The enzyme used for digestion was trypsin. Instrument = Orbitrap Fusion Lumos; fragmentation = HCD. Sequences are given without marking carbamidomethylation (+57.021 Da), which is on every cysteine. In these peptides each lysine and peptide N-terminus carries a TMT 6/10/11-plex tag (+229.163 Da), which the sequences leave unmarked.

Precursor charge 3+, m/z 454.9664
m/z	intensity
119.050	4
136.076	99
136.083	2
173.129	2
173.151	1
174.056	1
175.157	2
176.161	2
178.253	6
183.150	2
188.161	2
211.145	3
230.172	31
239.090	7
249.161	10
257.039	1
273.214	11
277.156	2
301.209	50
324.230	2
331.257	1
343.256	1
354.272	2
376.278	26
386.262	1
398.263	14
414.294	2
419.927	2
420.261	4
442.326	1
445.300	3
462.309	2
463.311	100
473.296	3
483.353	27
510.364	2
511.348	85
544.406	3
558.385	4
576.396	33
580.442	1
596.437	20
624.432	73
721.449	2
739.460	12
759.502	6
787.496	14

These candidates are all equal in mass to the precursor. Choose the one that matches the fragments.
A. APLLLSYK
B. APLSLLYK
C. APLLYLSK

C, which is APLLYLSK.

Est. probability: 0.99
Assigned peaks: 376.28 y1 | 463.31 y2 | 576.40 y3 | 739.46 y4 | 301.21 b1 | 398.26 b2 | 511.35 b3 | 624.43 b4 | 787.50 b5 | 445.30 y2-H2O | 558.39 y3-H2O | 721.45 y4-H2O | 273.21 a1 | 483.35 a3 | 596.44 a4 | 759.50 a5 | 183.15 PL-CO internal | 211.15 PL internal | 249.16 LY-CO internal | 277.16 LY internal | 324.23 PLL internal | 136.08 imm(Y) | 230.17 tag ion